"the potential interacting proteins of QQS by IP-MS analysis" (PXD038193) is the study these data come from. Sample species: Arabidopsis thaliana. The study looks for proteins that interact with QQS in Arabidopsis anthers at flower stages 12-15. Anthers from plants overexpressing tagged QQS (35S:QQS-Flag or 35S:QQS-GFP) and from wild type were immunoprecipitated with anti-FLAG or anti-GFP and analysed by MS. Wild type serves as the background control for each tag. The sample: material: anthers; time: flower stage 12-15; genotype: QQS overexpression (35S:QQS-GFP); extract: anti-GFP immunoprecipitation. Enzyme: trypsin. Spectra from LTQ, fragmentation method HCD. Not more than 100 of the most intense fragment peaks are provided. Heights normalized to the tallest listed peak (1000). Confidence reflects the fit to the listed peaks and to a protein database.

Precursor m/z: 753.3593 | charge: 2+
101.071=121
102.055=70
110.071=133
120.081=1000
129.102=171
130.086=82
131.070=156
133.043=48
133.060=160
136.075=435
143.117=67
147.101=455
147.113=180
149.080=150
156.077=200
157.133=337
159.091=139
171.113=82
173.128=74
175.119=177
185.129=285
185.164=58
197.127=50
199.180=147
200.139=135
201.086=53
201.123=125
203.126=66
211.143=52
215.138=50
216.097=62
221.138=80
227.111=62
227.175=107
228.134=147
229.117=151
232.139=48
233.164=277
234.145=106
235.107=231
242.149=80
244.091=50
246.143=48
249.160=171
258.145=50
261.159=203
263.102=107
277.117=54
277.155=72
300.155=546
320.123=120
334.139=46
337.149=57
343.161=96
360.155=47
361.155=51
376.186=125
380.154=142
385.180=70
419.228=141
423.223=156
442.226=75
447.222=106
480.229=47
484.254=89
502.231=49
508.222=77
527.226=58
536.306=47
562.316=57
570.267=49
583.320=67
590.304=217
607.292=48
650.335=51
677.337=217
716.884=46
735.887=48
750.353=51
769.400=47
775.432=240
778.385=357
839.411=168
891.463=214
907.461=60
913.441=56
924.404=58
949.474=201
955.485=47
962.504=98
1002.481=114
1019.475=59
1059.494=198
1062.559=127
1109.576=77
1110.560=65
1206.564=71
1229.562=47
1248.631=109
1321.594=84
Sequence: LADFGYSTDIFEK - confident
Modifications: none | Calculated mass: 1504.7086 Da | Precursor mass error: -3.0 ppm | Share of listed intensity explained: 35% | Cleavages seen: 8 of 12 | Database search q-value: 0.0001 | Residues whose order the peaks leave open: L1-A2, S7-D9, F11-E12
Fragment ions:
- 102.055: imm E
- 120.081: imm F
- 129.102: y1-H2O
- 130.086: y1-NH3
- 136.075: imm Y
- 147.113: y1
- 157.133: a2
- 185.129: b2
- 258.145: y2-H2O
- 300.155: b3
- 320.123: int. DFG
- 334.139: int. ADF
- 376.186: int. DIF
- 419.228: a4
- 423.223: y3
- 447.222: b4
- 536.306: y4
- 839.411: y7
- 1002.481: y8
- 1059.494: y9
- 1206.564: y10
- 1321.594: y11